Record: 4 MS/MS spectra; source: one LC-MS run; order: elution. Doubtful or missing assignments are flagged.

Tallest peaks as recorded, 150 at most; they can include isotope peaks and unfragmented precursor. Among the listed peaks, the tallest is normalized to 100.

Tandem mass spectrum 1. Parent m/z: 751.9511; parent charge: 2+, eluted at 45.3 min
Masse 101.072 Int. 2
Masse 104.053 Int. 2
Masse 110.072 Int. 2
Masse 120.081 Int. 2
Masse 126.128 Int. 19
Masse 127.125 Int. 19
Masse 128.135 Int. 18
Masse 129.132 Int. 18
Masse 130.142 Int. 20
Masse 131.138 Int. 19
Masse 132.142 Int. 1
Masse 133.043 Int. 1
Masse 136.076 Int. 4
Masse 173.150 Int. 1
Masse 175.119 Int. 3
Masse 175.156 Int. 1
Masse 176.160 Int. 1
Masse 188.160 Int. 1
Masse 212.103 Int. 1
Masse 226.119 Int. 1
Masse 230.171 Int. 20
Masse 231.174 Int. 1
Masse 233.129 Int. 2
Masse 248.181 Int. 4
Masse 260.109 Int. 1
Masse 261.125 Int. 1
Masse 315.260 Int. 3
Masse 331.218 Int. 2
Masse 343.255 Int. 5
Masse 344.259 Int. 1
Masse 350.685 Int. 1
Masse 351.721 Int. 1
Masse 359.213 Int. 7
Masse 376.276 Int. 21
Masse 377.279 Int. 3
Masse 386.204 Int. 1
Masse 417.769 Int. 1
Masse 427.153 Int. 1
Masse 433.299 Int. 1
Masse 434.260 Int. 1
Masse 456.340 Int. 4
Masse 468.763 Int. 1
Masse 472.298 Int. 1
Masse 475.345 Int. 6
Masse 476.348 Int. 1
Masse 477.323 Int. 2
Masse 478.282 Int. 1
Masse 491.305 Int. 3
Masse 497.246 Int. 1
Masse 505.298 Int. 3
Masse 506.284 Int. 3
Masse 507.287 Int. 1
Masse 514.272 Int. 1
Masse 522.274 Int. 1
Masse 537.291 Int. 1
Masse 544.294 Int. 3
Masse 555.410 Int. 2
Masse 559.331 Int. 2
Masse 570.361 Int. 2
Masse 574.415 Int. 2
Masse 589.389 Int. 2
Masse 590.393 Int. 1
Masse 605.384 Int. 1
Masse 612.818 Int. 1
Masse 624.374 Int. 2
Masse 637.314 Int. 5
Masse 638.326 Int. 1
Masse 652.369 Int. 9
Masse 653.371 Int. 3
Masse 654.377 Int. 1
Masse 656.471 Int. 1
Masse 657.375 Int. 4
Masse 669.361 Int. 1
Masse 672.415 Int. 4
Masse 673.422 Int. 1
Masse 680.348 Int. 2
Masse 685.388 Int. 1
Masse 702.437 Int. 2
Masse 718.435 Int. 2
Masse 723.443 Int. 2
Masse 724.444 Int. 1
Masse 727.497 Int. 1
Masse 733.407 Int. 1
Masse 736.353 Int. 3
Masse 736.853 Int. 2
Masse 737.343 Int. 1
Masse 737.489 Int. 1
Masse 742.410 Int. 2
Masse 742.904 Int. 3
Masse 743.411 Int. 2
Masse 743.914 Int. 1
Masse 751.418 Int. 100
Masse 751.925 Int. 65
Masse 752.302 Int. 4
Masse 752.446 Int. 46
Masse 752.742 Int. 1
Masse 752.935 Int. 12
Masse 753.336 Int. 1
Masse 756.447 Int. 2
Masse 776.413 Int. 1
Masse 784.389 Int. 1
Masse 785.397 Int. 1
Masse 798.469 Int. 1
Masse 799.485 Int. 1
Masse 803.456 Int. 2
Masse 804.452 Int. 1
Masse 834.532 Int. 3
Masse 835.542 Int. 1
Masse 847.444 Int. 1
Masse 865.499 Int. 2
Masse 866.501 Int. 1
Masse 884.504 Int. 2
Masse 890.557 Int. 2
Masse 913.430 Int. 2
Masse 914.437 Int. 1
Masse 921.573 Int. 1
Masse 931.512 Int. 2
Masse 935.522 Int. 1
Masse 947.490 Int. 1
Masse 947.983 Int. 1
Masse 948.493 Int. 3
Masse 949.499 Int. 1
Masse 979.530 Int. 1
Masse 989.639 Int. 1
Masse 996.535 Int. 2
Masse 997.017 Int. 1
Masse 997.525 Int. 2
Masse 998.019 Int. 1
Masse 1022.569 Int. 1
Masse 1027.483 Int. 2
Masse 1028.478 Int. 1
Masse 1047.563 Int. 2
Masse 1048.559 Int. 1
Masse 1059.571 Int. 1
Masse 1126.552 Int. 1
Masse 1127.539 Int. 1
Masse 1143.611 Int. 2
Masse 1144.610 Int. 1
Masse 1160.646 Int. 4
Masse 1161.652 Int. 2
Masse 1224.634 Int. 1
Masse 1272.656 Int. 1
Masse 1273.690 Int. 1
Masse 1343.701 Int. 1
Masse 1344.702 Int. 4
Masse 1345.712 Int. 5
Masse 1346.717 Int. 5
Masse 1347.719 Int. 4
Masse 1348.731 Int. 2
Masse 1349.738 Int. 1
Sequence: [TMT6plex]-ILVTAYVPNAGR (prob. 99%)
Modifications: a TMT 6/10/11-plex tag on the N-terminus
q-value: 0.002
Peaks accounted for:
* 230.171 = cleaved tag
* 130.142 = tag reporter
* 127.125 = tag reporter
* 126.128 = tag reporter
* 131.138 = tag reporter
* 129.132 = tag reporter
* 128.135 = tag reporter
* 343.255 = b1
* 136.076 = immonium Y
* 456.340 = b2
* 1160.646 = y11
* 948.493 = y9
* 175.119 = y1
* 315.260 = a1
* 1047.563 = y10
* 555.410 = b3
* 1143.611 = y11-NH3
* 890.557 = b6
* 1161.652 = y11 iso1
* 514.272 = y5
* 231.174 = cleaved tag iso1
* 1048.559 = y10 iso1
* 949.499 = y9 iso1
* 1144.610 = y11-NH3 iso1
* 727.497 = b5
* 497.246 = y5-NH3
* 776.413 = y7
* 847.444 = y8
* 132.142 = tag reporter iso1
* 344.259 = b1 iso1

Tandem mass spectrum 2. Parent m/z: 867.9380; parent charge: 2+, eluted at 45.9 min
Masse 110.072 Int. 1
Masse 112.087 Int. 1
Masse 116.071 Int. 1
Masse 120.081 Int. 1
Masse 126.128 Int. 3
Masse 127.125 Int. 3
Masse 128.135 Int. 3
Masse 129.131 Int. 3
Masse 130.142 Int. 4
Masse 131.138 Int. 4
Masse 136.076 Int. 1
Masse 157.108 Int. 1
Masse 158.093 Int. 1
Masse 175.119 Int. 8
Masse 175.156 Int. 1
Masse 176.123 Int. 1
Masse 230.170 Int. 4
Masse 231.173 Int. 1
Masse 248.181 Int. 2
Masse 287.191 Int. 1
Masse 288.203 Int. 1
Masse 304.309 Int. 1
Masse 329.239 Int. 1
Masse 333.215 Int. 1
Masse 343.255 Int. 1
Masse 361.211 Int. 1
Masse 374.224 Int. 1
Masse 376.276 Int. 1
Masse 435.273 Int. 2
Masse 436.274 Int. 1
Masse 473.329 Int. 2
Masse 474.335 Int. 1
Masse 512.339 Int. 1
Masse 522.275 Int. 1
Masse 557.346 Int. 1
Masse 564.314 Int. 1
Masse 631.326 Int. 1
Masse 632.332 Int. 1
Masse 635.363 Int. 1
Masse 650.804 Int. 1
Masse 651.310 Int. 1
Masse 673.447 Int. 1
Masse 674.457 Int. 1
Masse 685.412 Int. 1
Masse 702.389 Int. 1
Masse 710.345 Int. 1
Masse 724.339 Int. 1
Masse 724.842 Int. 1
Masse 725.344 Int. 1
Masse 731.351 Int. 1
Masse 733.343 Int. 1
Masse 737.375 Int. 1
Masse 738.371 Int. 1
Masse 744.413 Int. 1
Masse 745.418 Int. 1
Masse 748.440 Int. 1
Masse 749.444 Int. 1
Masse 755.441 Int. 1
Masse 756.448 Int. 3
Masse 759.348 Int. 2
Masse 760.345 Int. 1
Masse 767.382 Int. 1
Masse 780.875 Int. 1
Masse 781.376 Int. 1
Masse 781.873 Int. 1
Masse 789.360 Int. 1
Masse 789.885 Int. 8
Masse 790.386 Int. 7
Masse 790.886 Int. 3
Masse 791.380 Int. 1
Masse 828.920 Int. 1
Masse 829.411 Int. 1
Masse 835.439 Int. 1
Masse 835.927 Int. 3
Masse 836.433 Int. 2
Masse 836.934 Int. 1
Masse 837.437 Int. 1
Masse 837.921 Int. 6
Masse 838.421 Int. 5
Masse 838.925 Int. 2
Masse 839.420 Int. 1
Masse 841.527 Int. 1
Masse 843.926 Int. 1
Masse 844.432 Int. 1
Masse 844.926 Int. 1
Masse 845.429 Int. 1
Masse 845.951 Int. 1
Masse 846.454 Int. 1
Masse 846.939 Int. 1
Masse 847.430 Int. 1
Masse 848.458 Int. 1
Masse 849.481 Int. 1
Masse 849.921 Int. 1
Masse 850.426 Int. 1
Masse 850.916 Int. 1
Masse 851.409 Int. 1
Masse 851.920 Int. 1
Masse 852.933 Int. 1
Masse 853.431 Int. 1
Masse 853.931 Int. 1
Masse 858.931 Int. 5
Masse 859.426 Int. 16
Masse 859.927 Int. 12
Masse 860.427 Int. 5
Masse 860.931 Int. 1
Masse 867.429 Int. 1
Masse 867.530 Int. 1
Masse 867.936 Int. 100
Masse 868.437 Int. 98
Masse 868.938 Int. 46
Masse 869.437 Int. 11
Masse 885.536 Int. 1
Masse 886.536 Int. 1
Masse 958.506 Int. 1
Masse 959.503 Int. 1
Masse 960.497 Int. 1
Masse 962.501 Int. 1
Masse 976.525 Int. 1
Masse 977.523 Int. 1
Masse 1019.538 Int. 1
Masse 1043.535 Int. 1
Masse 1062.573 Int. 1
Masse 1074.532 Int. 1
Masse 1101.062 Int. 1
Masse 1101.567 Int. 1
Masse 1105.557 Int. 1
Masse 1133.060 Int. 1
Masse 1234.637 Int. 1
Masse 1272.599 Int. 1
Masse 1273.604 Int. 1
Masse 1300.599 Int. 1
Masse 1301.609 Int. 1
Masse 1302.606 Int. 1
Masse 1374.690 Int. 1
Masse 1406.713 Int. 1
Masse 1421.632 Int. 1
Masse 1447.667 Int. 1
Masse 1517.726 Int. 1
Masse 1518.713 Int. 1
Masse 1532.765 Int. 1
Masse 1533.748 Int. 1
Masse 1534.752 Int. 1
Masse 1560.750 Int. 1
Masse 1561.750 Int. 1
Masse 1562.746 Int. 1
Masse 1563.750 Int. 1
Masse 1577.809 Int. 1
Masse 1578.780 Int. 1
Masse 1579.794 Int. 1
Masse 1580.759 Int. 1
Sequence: [TMT6plex]-GSFSEQGINEFLR with a sodium ion in place of a proton (+21.982 Da) (unlocalised) (prob. 90%)
Peaks accounted for:
* 867.936 = parent 2+
* 868.437 = parent 2+ iso1
* 868.938 = parent 2+ iso2
* 859.426 = parent-NH3 2+
* 859.927 = parent-NH3 2+ iso1
* 869.437 = parent 2+ iso3
* 175.119 = y1
* 858.931 = parent-H2O 2+
* 860.427 = parent-NH3 2+ iso2
* 130.142 = tag reporter
* 230.170 = cleaved tag
* 131.138 = tag reporter
* 126.128 = tag reporter
* 127.125 = tag reporter
* 128.135 = tag reporter
* 129.131 = tag reporter
* 435.273 = y3
* 759.348 = b5
* 1560.750 = b12
* 976.525 = y8
* 860.931 = parent-NH3 2+ iso3
* 1300.599 = b10
* 1532.765 = a12
* 1561.750 = b12 iso1
* 1301.609 = b10 iso1
* 977.523 = y8 iso1
* 731.351 = a5
* 120.081 = immonium F
* 1562.746 = b12 iso2
* 436.274 = y3 iso1
* 848.458 = y7
* 112.087 = immonium R-NH3
* 1272.599 = a10
* 760.345 = b5 iso1
* 288.203 = y2
* 1273.604 = a10 iso1
* 157.108 = y1-H2O
* 958.506 = y8-H2O
* 176.123 = y1 iso1
* 158.093 = y1-NH3
* 564.314 = y4
* 231.173 = cleaved tag iso1
* 959.503 = y8-H2O iso1
* 287.191 = b1
* 374.224 = b2
* 1447.667 = b11
* 1302.606 = b10 iso2
* 1563.750 = b12 iso3

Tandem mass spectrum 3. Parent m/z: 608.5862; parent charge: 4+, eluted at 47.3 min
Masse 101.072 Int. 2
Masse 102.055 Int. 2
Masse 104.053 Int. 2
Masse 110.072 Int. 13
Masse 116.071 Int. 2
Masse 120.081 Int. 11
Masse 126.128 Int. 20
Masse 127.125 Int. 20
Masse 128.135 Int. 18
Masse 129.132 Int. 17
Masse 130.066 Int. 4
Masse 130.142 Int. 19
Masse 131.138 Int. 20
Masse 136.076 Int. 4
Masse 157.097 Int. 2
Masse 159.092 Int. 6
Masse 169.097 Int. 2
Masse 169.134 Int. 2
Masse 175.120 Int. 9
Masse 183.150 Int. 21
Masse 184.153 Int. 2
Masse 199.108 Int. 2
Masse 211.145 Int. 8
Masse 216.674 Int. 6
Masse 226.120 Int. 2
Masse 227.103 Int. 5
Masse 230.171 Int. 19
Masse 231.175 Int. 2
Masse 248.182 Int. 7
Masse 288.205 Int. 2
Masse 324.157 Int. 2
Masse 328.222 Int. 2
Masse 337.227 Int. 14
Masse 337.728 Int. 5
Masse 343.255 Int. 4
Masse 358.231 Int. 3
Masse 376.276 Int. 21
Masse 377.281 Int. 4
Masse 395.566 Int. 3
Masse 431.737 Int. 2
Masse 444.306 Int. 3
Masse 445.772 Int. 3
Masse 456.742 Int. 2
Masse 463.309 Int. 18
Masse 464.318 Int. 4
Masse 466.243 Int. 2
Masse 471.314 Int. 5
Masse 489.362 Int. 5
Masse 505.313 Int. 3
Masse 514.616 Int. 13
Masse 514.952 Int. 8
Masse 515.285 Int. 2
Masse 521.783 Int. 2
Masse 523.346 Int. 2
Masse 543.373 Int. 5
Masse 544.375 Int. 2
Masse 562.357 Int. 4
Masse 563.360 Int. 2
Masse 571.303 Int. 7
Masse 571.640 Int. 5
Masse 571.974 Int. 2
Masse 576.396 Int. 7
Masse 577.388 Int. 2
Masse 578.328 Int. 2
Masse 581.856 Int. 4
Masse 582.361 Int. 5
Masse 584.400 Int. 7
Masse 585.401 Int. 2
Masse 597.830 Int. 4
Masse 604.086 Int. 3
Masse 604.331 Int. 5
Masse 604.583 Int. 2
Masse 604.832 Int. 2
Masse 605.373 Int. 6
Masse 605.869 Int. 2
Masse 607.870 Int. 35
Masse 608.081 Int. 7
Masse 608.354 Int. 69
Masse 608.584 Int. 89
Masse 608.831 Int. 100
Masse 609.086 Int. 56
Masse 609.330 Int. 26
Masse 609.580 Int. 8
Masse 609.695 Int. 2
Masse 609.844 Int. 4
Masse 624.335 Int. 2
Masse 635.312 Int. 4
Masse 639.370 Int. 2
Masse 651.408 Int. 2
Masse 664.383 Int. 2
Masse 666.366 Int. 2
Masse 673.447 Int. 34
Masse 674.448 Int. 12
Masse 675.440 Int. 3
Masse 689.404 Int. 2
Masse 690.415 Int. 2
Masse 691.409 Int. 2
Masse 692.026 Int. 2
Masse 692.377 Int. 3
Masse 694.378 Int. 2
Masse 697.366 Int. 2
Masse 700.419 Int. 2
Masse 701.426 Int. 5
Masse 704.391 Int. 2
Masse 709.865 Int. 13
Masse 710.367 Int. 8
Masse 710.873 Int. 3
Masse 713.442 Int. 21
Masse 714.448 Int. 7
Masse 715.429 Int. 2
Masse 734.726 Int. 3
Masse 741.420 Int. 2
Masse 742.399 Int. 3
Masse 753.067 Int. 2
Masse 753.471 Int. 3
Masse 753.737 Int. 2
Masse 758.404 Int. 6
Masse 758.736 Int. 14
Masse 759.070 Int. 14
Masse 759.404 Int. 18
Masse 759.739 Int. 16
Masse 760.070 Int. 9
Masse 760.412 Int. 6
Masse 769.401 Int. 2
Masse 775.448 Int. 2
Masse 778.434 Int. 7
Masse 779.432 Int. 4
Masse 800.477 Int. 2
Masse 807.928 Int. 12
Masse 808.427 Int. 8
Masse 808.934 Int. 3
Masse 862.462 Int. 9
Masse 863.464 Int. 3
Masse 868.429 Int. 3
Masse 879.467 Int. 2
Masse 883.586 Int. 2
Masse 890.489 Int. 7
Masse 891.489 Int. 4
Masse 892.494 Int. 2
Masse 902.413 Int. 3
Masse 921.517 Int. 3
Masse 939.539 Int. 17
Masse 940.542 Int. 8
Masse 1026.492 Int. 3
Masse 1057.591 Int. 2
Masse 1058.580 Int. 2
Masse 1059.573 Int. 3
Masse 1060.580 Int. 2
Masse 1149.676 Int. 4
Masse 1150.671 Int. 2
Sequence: [TMT6plex]-LTVMTDLEDK[TMT6plex]NEWK[TMT6plex] with a sodium ion in place of a proton (+21.982 Da); the site is not settled (prob. 90%)
Peaks accounted for:
* 608.831 = parent 4+ iso1
* 608.584 = parent 4+
* 609.086 = parent 4+ iso2
* 376.276 = y1
* 127.125 = tag reporter
* 126.128 = tag reporter
* 131.138 = tag reporter
* 230.171 = cleaved tag
* 130.142 = tag reporter
* 128.135 = tag reporter
* 129.132 = tag reporter
* 514.616 = y8 3+
* 862.462 = b11-NH3 2+
* 514.952 = y8 3+ iso1
* 890.489 = b6
* 159.092 = immonium W
* 543.373 = b3
* 604.331 = parent-NH3 4+
* 582.361 = y5 2+ iso1
* 343.255 = b1
* 581.856 = y5 2+
* 891.489 = b6 iso1
* 377.281 = y1 iso1
* 562.357 = y2
* 444.306 = b2
* 604.086 = parent-H2O 4+
* 604.583 = parent-NH3 4+ iso1
* 879.467 = y10 2+
* 104.053 = immonium M
* 515.285 = y8 3+ iso2
* 563.360 = y2 iso1
* 639.370 = y6 2+
* 892.494 = b6 iso2
* 102.055 = immonium E
* 544.375 = b3 iso1
* 231.175 = cleaved tag iso1
* 691.409 = y3
* 604.832 = parent-NH3 4+ iso2

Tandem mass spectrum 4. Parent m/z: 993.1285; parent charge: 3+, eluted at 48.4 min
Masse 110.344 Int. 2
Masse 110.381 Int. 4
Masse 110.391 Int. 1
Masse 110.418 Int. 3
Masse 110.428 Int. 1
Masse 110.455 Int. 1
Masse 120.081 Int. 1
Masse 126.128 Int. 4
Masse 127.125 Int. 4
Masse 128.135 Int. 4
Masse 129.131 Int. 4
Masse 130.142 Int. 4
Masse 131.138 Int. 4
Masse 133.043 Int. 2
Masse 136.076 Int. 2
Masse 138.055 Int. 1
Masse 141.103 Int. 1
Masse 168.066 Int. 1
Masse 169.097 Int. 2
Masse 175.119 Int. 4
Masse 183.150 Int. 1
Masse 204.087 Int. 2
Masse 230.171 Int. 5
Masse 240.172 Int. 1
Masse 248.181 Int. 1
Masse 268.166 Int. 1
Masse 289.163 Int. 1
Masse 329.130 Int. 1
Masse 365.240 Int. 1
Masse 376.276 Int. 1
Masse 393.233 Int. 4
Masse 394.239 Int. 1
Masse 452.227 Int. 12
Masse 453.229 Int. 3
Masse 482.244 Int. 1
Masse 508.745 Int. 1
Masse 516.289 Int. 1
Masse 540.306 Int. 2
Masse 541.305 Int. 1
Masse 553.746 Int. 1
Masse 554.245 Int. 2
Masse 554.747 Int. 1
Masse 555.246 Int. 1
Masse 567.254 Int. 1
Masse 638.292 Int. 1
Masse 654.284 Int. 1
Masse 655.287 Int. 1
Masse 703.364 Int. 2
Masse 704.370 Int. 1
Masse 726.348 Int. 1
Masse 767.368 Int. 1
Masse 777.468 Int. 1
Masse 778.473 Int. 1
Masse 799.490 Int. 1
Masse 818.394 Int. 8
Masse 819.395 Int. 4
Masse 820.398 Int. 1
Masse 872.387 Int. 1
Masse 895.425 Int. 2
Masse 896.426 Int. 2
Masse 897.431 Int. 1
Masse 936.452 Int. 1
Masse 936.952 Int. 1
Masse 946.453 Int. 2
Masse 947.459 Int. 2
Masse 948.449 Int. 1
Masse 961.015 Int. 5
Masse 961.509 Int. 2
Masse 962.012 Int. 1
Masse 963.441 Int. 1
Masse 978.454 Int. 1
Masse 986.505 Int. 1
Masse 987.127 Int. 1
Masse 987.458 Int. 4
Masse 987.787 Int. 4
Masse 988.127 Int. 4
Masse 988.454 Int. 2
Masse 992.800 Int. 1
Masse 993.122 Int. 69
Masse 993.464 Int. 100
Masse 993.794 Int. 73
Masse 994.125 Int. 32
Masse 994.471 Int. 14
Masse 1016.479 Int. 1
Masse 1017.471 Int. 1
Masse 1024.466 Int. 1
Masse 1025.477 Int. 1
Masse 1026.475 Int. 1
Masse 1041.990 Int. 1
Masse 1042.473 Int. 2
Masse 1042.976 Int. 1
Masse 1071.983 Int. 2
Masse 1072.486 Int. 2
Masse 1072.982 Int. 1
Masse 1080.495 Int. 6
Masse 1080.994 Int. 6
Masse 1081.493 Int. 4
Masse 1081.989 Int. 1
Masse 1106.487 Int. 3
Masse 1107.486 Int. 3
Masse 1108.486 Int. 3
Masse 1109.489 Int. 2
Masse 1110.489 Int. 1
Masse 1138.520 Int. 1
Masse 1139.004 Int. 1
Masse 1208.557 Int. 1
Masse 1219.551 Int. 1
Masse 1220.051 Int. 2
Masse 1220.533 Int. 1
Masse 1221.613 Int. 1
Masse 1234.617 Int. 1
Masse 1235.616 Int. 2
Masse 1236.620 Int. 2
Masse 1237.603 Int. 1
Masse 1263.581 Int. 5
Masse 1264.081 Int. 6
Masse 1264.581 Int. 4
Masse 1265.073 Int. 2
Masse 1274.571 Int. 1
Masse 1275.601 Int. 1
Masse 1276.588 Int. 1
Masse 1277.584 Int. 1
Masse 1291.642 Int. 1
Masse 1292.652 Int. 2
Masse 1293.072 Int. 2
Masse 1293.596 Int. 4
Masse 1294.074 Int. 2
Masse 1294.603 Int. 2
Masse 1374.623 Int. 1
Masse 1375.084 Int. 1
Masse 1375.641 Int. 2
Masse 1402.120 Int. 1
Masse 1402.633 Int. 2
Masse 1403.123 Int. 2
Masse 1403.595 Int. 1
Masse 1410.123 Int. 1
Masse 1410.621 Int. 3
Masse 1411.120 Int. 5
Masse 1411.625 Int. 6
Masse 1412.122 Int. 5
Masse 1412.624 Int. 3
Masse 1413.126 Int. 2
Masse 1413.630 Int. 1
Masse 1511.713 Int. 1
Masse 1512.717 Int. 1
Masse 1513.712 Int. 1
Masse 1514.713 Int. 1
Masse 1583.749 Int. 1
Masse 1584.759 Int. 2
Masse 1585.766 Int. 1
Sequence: none found

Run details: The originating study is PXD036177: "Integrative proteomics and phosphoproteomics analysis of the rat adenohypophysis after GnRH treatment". Origin (species): Rattus norvegicus. Recorded for this sample: material: adenohypophysis; multiplexed conditions: negative control and GnRH (gonadorelin) treated. Digestion protease: trypsin. Peptides were fragmented with HCD and the spectra were recorded on Q Exactive HF.